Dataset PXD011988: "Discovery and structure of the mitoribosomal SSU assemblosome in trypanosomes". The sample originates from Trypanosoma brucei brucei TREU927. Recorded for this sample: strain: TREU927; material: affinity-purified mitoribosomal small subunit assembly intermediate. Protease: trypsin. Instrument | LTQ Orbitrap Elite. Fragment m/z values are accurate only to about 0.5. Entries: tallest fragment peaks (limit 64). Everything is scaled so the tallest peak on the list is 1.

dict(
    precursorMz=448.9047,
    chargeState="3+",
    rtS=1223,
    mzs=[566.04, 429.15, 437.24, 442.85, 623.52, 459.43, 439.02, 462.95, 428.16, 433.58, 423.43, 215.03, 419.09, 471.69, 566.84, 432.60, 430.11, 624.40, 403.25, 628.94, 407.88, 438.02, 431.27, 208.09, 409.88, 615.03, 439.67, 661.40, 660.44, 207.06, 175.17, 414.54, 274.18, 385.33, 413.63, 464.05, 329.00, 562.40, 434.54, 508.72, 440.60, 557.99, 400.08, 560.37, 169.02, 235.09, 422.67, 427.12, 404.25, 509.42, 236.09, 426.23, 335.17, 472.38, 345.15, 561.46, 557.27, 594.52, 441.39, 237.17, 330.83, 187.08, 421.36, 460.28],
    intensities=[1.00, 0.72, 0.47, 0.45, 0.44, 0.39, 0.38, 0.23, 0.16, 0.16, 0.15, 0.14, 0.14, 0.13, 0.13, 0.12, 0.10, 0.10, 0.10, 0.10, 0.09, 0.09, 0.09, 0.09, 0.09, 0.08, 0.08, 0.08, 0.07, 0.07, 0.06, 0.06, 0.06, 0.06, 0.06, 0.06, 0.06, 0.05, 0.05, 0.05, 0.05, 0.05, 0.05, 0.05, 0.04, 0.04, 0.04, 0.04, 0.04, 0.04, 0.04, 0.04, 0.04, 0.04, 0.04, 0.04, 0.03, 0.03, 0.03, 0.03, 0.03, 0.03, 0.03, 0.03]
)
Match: VDNVVERNPFR (almost certain)
Modified residues: none
Molecular formula: C58H93N19O18
Calculated monoisotopic mass: 1343.6946 Da
Intensity explained: 37%
Protein: tRNA pseudouridine synthase A, putative (Tb10.70.0780, Q38AZ7)
Location: 372-382
Taxon: Trypanosoma brucei
Stretches of unproven order: N3-V4, R7-N8, P9-F10
Matched peaks: 175.17 y1 | 187.08 a2 | 215.03 b2 | 345.15 y5++ | 409.88 y6++ | 419.09 y3 | 428.16 b4 | 442.85 precursor-H2O+++ | 459.43 y7++ | 566.04 y9++ | 623.52 y10++